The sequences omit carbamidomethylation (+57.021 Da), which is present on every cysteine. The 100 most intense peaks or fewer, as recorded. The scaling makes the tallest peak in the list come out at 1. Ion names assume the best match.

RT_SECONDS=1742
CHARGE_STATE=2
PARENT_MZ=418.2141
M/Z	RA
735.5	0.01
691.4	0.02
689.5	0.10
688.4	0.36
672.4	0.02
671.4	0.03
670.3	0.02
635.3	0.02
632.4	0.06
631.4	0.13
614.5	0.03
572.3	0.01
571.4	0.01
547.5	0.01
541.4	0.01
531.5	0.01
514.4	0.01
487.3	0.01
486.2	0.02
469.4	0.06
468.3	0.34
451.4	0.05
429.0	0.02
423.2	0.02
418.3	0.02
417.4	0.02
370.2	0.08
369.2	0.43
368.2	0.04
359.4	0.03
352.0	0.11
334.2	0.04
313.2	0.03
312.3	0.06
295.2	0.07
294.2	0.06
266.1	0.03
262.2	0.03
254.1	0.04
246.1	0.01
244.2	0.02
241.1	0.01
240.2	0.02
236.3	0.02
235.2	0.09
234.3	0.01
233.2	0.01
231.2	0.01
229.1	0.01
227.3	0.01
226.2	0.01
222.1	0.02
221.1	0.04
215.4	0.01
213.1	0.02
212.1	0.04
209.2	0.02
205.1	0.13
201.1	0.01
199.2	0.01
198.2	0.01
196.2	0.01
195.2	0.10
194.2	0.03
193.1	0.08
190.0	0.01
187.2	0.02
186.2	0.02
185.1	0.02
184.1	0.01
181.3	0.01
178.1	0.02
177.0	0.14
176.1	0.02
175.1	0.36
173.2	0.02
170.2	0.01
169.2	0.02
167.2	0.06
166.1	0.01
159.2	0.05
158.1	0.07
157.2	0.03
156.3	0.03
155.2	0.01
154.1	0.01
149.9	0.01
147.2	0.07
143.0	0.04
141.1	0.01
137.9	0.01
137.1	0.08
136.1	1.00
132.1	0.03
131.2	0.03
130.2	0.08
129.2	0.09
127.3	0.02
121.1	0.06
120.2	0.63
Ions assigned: y(1) +R (175.1), y(2) +H (312.3), y(3) +G (369.2), y(4) +V (468.3), y(5) +Y (631.4), y(6) +G (688.4), b(2) +FG (205.1), b(3) +Y (368.2), y(1)-H2O (157.2), y(1)-NH3 (158.1), y(2)-H2O (294.2), y(2)-NH3 (295.2), y(4)-NH3 (451.4), y(6)-NH3 (671.4), a(2) (177.0), Y immonium (136.1), y(3) 13C (370.2), y(4) 13C (469.4), y(5) 13C (632.4), y(6) 13C (689.5)
Best match: FGYVGHR 99%
Modifications: none
Molecular formula: C39H54N12O9
Error: -0.0 ppm
Explained intensity: 56%
Bond coverage: 6 of 6
Protein match: Conserved repeat domain-containing protein (SAMN02927916_3949, A0ABY0M1E0)
Location: 425-431
Neutral mass: 834.414 Da

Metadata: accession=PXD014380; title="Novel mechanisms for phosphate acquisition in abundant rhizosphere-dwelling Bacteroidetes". Origin (species): Flavobacterium sp. 316. The study asks how rhizosphere Flavobacterium acquire phosphorus. The model strain Flavobacterium johnsoniae DSM2064 was grown in triplicate cultures in minimal medium with replete or deplete phosphate, and proteins were analysed by label-free shotgun proteomics. The sample: strain: DSM2064 (UW101); treatment: phosphate replete; dose: 1.4 mM KH2PO4; medium: Minimal A medium with glucose. Proteins were digested with trypsin. Recorded on Orbitrap Fusion ETD. Low-resolution MS/MS; allow 0.5 m/z on fragment masses.